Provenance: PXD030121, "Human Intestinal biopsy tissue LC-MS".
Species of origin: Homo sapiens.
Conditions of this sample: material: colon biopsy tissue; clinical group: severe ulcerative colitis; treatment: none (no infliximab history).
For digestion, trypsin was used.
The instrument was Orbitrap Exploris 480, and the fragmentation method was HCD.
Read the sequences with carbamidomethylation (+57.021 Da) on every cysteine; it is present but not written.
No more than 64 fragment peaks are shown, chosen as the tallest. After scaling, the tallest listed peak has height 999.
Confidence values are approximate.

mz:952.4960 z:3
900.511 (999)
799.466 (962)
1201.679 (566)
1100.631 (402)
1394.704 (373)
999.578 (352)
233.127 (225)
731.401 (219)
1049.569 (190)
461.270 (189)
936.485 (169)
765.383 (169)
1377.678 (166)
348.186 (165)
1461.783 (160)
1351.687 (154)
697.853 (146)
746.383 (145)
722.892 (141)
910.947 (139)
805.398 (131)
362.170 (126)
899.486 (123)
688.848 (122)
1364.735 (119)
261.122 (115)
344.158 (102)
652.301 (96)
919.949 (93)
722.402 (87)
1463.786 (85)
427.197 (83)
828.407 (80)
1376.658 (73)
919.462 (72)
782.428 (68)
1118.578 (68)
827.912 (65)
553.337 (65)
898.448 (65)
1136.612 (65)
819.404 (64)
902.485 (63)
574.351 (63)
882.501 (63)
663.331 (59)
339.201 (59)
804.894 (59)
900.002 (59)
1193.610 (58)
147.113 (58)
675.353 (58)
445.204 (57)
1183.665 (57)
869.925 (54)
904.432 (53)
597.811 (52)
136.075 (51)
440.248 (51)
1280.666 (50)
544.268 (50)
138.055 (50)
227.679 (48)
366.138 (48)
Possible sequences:
  IAESNHIK(+43.01)LSGSNPYTTVTPQIINSK (prob. 90%)
Mods: carbamylation on K8 | Chemical formula: C124H203N35O42 | Matched intensity: 84% | Protein: Alpha-actinin-4 (ACTN4, O43707) | Position in protein: 597-622 | Organism: Homo sapiens | Precursor neutral mass: 2854.466 Da | Stretches of unproven order: I1-H6, P20-Q21, N24-S25
Marked peaks: {"136.075": "Imm-Y", "147.113": "y1", "233.127": "int PY-CO", "261.122": "int PY", "339.201": "int PQI", "344.158": "int PYT-H2O", "348.186": "y3", "362.170": "int PYT", "440.248": "int TPQI", "461.270": "y4", "574.351": "y5", "652.301": "b6", "663.331": "int PYTTVT", "688.848": "b13-H2O^2", "697.853": "b13^2", "722.402": "y13-H2O^2", "722.892": "y13-NH3^2", "731.401": "y13^2", "746.383": "b14^2", "765.383": "b7", "782.428": "y7-NH3", "799.466": "y7", "819.404": "b15-NH3^2", "827.912": "b15^2", "828.407": "b15^2 iso1", "869.925": "b16-NH3^2", "882.501": "y8-H2O", "900.511": "y8", "919.462": "b8-NH3", "919.949": "b17-H2O^2", "936.485": "b8", "999.578": "y9", "1049.569": "b9", "1100.631": "y10", "1118.578": "b10-H2O", "1136.612": "b10", "1183.665": "y11-H2O", "1193.610": "b11", "1201.679": "y11", "1280.666": "b12", "1364.735": "y12", "1377.678": "b13-NH3", "1394.704": "b13", "1461.783": "y13"}